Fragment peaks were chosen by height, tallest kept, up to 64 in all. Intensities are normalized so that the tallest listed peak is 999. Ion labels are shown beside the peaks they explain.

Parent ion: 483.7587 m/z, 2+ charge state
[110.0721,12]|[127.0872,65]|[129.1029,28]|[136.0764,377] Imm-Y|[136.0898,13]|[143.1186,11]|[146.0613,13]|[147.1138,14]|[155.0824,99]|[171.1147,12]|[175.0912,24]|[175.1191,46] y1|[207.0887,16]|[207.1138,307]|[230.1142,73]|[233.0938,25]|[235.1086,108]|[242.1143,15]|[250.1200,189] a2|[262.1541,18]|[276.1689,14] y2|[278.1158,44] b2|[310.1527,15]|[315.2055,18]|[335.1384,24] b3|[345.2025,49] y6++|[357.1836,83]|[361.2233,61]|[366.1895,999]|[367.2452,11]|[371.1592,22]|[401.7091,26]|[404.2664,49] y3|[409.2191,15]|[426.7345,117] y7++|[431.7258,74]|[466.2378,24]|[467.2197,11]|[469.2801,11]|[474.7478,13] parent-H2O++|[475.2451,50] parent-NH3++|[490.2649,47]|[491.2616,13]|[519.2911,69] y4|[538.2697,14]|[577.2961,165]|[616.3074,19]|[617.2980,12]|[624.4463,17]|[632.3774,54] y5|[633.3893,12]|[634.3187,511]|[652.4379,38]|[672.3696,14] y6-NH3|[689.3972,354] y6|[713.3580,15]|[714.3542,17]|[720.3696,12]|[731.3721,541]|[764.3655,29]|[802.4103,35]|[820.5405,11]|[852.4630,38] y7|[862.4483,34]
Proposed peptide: NYGLDKTR [0.99]
PTMs: none | Molecular formula: C41H67N13O14 | Precursor error: +10.1 ppm | Matched intensity: 28% | Backbone bonds with an ion: 7 of 7 | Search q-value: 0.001 | Source protein: Quinone-modifying oxidoreductase subunit QmoA (SAMN02745219_03059, A0A1M6L541) | Location: 124-131 | Order not shown by the fragments: none

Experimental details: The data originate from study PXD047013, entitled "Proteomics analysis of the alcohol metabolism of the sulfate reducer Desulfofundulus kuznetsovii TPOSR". Species sampled: Desulfofundulus sp. TPOSR. The sample: strain: TPOSR (DSM 110707); genome: GCF_011393055.1; material: cells; treatment: methanol (20 mM) as electron donor; time: mid-exponential phase. The protease here was trypsin. Mass spectrometer: Orbitrap Exploris 480. Fragmentation method: HCD.